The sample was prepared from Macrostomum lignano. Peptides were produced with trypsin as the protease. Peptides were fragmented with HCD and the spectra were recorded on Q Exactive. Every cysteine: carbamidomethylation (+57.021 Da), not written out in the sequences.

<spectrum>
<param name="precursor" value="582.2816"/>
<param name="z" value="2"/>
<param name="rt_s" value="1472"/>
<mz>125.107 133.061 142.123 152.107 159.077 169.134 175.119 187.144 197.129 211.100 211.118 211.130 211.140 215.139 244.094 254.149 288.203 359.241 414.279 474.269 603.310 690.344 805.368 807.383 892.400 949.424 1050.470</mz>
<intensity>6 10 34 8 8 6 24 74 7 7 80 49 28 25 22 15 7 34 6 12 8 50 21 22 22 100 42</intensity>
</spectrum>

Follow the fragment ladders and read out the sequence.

The neutral mass is 1162.549 Da for the 2+ precursor at m/z 582.2816.

y series, C-terminal end first, starting from the mass of water plus a proton (19.018):
y1 175.119: +156.101 = R
y2 288.203: +113.084 = L/I
y3 359.241: +71.038 = A
y4 474.269: +115.028 = D
y5 603.310: +129.041 = E
y6 690.344: +87.034 = S
y7 805.368: +115.024 = D
y8 892.400: +87.032 = S
y9 949.424: +57.024 = G
y10 1050.470: +101.046 = T
MH+ exceeds the last y ion by 113.09, corresponding to L/I

The spectrum is assigned to LTGSDSEDALR, calculated mass 1162.547 Da. These steps cannot tell L from I.

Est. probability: 99%
Identified fragments: 175.119 = y1+; 288.203 = y2+; 359.241 = y3+; 474.269 = y4+; 603.310 = y5+; 690.344 = y6+; 805.368 = y7+; 892.400 = y8+; 949.424 = y9+; 1050.470 = y10+; 215.139 = b2+; 197.129 = b2-H2O+; 254.149 = b3-H2O+; 187.144 = a2+; 159.077 = internal TG